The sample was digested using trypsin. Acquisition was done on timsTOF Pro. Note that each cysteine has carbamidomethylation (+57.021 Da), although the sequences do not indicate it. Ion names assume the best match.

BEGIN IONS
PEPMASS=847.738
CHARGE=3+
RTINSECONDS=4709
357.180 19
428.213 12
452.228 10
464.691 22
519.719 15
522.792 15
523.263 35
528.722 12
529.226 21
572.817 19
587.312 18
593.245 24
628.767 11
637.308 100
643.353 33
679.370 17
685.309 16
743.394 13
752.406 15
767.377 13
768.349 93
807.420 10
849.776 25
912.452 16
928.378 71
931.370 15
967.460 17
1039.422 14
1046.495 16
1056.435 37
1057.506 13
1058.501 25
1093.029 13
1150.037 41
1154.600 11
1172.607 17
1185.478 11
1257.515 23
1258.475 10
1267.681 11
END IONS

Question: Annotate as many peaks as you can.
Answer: 452.228 is y3+ +YNR; 523.263 is y4+ +A; 637.308 is y5+ +N; 768.349 is y6+ +M; 928.378 is y7+ +C; 464.691 is y7++; 1056.435 is y8+ +Q; 528.722 is y8++; 1185.478 is y9+ +E; 593.245 is y9++; 628.767 is y10++ +A; 685.309 is y11++ +I; 1057.506 is y17++; 1093.029 is y18++ +A; 1150.037 is y19++ +N; 357.180 is b3+ +ELN; 428.213 is b4+ +A; 912.452 is b8+; 1172.607 is b10+ +FI; 643.353 is b11++ +I; 743.394 is b13++ +AE; 807.420 is b14++ +Q; 1039.422 is y8-NH3+; 967.460 is y16-NH3++; 1154.600 is b10-H2O+; 1267.681 is b11-H2O+

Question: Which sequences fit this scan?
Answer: ELNAYALHFIIAEQCMNAYNR
Posterior probability: 99%

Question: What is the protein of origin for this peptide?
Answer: Uncharacterized protein (BJG266_LOCUS20670, A0A818FS20, Adineta steineri), residues 338 to 358; number of other genes with the same peptide: 1.